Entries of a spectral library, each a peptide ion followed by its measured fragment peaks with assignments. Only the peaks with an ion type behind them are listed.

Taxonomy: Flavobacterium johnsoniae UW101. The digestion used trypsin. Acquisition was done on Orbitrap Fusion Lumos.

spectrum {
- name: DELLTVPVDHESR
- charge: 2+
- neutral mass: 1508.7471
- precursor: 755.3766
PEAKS
175.12 = 17 "y1"
197.13 = 8 "int VP"
215.14 = 10 "int LT"
217.08 = 13 "a2"
245.08 = 61 "b2"
262.15 = 10 "y2"
358.16 = 29 "b3"
420.20 = 12 "y7(2+)"
528.25 = 42 "y4"
643.27 = 8 "y5"
839.39 = 100 "y7"
938.46 = 18 "y8"
1039.51 = 33 "y9"
1152.59 = 11 "y10"
}
Reliability: near certain, 99%

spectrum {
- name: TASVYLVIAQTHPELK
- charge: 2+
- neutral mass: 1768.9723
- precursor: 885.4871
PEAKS
145.10 = 20 "a2"
173.09 = 28 "b2"
227.10 = 17 "int PE"
242.11 = 86 "b3-H2O"
249.16 = 18 "int YL-CO"
260.12 = 35 "b3"
260.20 = 26 "y2"
263.14 = 10 "int VY"
277.15 = 13 "int YL"
313.19 = 20 "int IAQ"
331.20 = 12 "a4"
332.16 = 10 "int SVY-H2O"
341.18 = 42 "b4-H2O"
350.17 = 17 "int SVY"
359.19 = 15 "b4"
376.22 = 18 "int VYL"
438.21 = 20 "int AQTH"
486.29 = 100 "y4"
504.24 = 20 "b5-H2O"
605.34 = 15 "y5-H2O"
617.33 = 18 "b6-H2O"
623.35 = 29 "y5"
724.40 = 21 "y6"
834.44 = 11 "y7-H2O"
852.45 = 13 "y7"
923.49 = 55 "y8"
1036.57 = 71 "y9"
1135.64 = 43 "y10"
1248.72 = 31 "y11"
1411.78 = 16 "y12"
1412.79 = 25 "y12 iso1"
}
Reliability: near certain, 99%

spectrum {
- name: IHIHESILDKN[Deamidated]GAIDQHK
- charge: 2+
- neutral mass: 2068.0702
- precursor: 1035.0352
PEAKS
223.15 = 16 "a2"
249.10 = 11 "int HE-H2O"
251.15 = 100 "b2"
266.16 = 18 "y2-H2O"
267.11 = 20 "int HE"
284.17 = 26 "y2"
364.23 = 64 "b3"
380.19 = 17 "int IHE"
394.22 = 13 "y3-H2O"
395.20 = 21 "y3-NH3"
412.23 = 13 "y3"
467.22 = 13 "int IHES"
501.29 = 15 "b4"
527.25 = 17 "y4"
630.33 = 20 "b5"
699.35 = 14 "b6-H2O"
717.36 = 17 "b6"
768.39 = 73 "y7"
812.44 = 12 "b7-H2O"
830.45 = 16 "b7"
865.41 = 18 "y8-H2O"
883.42 = 47 "y8"
943.53 = 13 "b8"
1011.51 = 31 "y9"
1058.55 = 20 "b9"
1126.54 = 11 "y10"
1186.64 = 10 "b10"
1239.62 = 16 "y11"
1301.67 = 12 "b11"
1422.69 = 10 "y13-NH3"
1439.73 = 14 "y13"
1705.83 = 13 "y15"
}
Reliability: near certain, 99%

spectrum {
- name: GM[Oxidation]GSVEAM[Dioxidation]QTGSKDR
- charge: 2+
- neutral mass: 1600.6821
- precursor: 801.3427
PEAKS
175.12 = 37 "y1"
205.06 = 25 "b2"
349.11 = 13 "b4"
513.23 = 9 "y9(2+)"
562.29 = 36 "y5"
663.34 = 34 "y6"
699.32 = 31 "y13(2+)"
769.34 = 99 "parent-CH4SO(2+)"
791.39 = 33 "y7"
954.42 = 34 "y8"
1025.46 = 88 "y9"
1136.50 = 16 "y10-H2O"
1154.50 = 100 "y10"
1253.57 = 42 "y11"
1340.59 = 11 "y12"
1397.62 = 25 "y13"
}
Reliability: very likely, 90%